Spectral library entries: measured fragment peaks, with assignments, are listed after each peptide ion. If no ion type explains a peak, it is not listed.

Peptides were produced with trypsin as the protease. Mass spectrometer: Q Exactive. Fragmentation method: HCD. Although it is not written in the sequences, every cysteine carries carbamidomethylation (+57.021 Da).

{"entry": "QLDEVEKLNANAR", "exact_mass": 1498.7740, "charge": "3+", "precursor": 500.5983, "Mz": [545.280,658.364,494.596,629.824,245.077,507.789,431.237,393.734,786.460,696.322,563.305,458.255,449.250,915.501,468.207,572.309,567.277,214.155,225.124,340.149,175.119,360.200,528.258,469.196,201.124,339.166,824.415,246.156,217.082,224.140,568.268,621.310,686.364,229.119,385.216,344.145], "RelativeIntensity": [100,84,77,61,42,36,32,31,30,26,25,23,20,20,19,19,18,16,15,15,13,13,11,11,10,10,9,9,9,8,8,8,8,7,7,7], "assignment": ["y5","y6","precursor-H2O+++","y11++","internal DE","y9++","y4","y7++","y7","b6-H2O","y10-H2O++","y8++","y8-H2O++","y8","b4-H2O","y10++","b5-H2O","a2","b2-NH3","b3-NH3","y1","y3","y5-NH3","b4-NH3","internal LD-CO","b3-H2O","b7-H2O","y2","internal DE-CO","b2-H2O","b5-NH3","y11-NH3++","y12++","internal LD","y7-NH3++","internal DEV"]}
Estimated confidence: very strong, 99%

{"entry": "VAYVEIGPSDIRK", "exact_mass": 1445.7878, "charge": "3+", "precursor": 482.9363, "Mz": [772.434,136.076,235.145,885.518,715.413,416.300,143.118,1014.566,392.184,263.140,386.721,171.114,638.851,498.778,334.175,358.210,507.782,443.262,129.103,229.119,463.221,235.108,557.318,201.124,675.370,147.113,207.113,130.087,618.354,674.373,562.290], "RelativeIntensity": [100,55,52,47,41,39,36,33,30,27,26,22,21,21,19,17,17,16,16,16,14,14,12,11,10,9,5,5,5,5,3], "assignment": ["y7","immonium Y","internal YV-CO","y8","y6","y3","a2","y9","internal YVE","internal YV","y7++","b2","y11++","y9-H2O++","b3","y6++","y9++","y8++","y1-H2O","internal VE","internal AYVE","internal AY","y10++","internal VE-CO","b6","y1","internal AY-CO","y1-NH3","y5","y12++","b5"]}
Estimated confidence: very strong, 99%

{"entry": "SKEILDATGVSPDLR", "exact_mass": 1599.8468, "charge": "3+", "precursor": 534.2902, "Mz": [587.315,288.203,500.283,743.404,129.102,686.379,250.645,915.479,897.470,294.161,844.460,757.410,403.233,157.097,175.119,571.347,458.261,216.134,345.177,329.182,449.239,229.118,327.167,1014.556,159.077,1012.511,668.363,725.390,483.256,858.456], "RelativeIntensity": [100,85,50,49,31,30,27,22,15,14,14,12,11,9,8,8,8,8,6,6,5,5,4,4,4,4,4,3,3,3], "assignment": ["y5","y2","y4","y7","internal GV-CO","b6","y4++","b9","b9-H2O","y5++","y8","b7","y3","internal GV","y1","b5","b4","b2","b3","internal ATGV","b9-H2O++","internal LD","b3-H2O","b10","internal TG","y10-H2O","b6-H2O","y7-H2O","y4-NH3","b8"]}
Estimated confidence: very strong, 99%

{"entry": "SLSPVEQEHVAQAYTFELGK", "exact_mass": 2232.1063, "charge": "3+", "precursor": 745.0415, "Mz": [173.129,201.124,973.990,1017.006,1127.581,973.491,857.444,649.330,288.156,928.479,694.383,317.219,875.424,204.135,924.963,1226.647,1056.538,136.076,169.134,129.103,866.923,720.331,678.337,866.420,197.129,454.229,147.113,266.150,802.393,593.330,1363.703,185.093,1039.508,446.263,1089.523,1008.000,157.098,120.081,270.146,186.124,284.162], "RelativeIntensity": [100,52,44,39,35,31,22,21,21,21,20,18,18,18,16,15,14,12,11,11,11,10,10,9,8,8,8,8,8,7,7,7,6,6,6,6,6,5,5,5,5], "assignment": ["a2","b2","y17++ isotope","y18++","y10","y17++","y7","y17+++","b3","y8","y6","y3","y15++","y2","y16++","y11","y9","immonium Y","internal PV-CO","y1-H2O","y15-NH3++","internal PVEQEH","y18+++","y15-H2O++","internal PV","internal PVEQ","y1","internal SPV-H2O","y14-NH3++","y5","y12","internal SP","y9-NH3","y4","b10-NH3","y18-H2O++","internal SP-CO","immonium F","b3-H2O","y2-H2O","internal SPV"]}
Estimated confidence: very strong, 99%